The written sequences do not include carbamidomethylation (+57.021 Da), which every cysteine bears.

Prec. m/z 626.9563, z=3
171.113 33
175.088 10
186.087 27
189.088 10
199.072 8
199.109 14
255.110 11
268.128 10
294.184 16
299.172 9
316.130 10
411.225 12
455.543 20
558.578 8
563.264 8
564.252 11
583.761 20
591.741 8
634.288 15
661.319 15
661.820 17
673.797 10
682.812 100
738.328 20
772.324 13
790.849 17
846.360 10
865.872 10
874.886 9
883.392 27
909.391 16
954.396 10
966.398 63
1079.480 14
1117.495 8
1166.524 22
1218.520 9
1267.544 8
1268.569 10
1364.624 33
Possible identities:
- LGQSEPTSIGHDMDTYK - tentative, 50%
- LGQSEPTSLGHDMDTYK - tentative, 50%
Annotated peaks, assuming the first: 171.113: b2 | 186.087: internal GQ | 189.088: internal TS | 199.109: internal PT | 299.172: b3 | 411.225: y3 | 583.761: y10(2+) | 634.288: y11(2+) | 673.797: y12-H2O(2+) | 682.812: y12(2+) | 738.328: y13-H2O(2+) | 772.324: y6 | 790.849: y14(2+) | 846.360: y15-NH3(2+) | 874.886: y16-NH3(2+) | 883.392: y16(2+) | 909.391: y7 | 966.398: y8 | 1079.480: y9 | 1166.524: y10 | 1267.544: y11 | 1364.624: y12

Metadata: Species listed for the study: Ramazzottius varieornatus and Hypsibius exemplaris. Sample conditions: material: storage cells; treatment: starved 48 h. Digest: trypsin. The peptide ions were fragmented by HCD; the mass spectrometer was Orbitrap Exploris 480.